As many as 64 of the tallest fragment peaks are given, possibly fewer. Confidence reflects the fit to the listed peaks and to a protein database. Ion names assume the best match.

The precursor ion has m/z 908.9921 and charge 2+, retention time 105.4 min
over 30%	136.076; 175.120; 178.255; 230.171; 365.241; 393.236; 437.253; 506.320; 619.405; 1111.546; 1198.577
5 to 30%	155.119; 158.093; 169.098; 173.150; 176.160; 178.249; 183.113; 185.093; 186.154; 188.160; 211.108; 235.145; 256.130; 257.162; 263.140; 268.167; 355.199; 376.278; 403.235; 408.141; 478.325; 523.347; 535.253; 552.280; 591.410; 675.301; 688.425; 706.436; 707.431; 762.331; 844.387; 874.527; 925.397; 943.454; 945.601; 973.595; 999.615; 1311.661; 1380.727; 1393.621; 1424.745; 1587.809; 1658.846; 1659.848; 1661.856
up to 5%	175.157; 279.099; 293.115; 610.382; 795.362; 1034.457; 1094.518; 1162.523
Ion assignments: 175.120 = y1 +R, 437.253 = y3 +YV, 552.280 = y4 +D, 844.387 = y6 +YE, 943.454 = y7 +V, 1111.546 = y9 +PA, 1198.577 = y10 +S, 1311.661 = y11 +I, 1424.745 = y12 +L, 393.236 = b1 +[TMT6plex]-Y, 506.320 = b2 +L, 619.405 = b3 +I, 706.436 = b4 +S, 874.527 = b6 +PA, 973.595 = b7 +V, 1380.727 = b10 +YED, 158.093 = y1-NH3, 257.162 = y2-NH3, 535.253 = y4-NH3, 1094.518 = y9-NH3, 688.425 = b4-H2O, 365.241 = a1, 478.325 = a2, 591.410 = a3, 945.601 = a7, 169.098 = int PA, 185.093 = int SP, 235.145 = int VY-CO, 256.130 = int SPA, 263.140 = int VY, 268.167 = int PAV, 279.099 = int DY, 293.115 = int YE, 355.199 = int SPAV, 408.141 = int YED, 675.301 = int PAVYED, 136.076 = immonium Y, 230.171 = tag ion
Peptide call: [TMT6plex]-YLISPAVYEDYVR
Chance of being right: 99%
Competing matches: n/a
Modifications: a TMT 6/10/11-plex tag on the N-terminus; Chemical formula: C83[13C]4H130N17[15N]O24; Calculated monoisotopic mass: 1815.9610 Da; Cleavages seen: 9 of 12; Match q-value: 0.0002; Protein match: Uncharacterized protein (Dhaf_2190, B8FSL3); Position in protein: 68-80; Order taken from the database: P5-A6, Y8-E9, Y11-V12

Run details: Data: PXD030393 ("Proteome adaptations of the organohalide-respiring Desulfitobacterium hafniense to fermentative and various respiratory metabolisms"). Sample species: Desulfitobacterium hafniense DCB-2. Sample details: strain: DCB-2; material: cells; extract: OFF-Gel peptide fraction; fraction: 02. The enzyme used for digestion was trypsin. These are HCD spectra acquired on Orbitrap Fusion Lumos.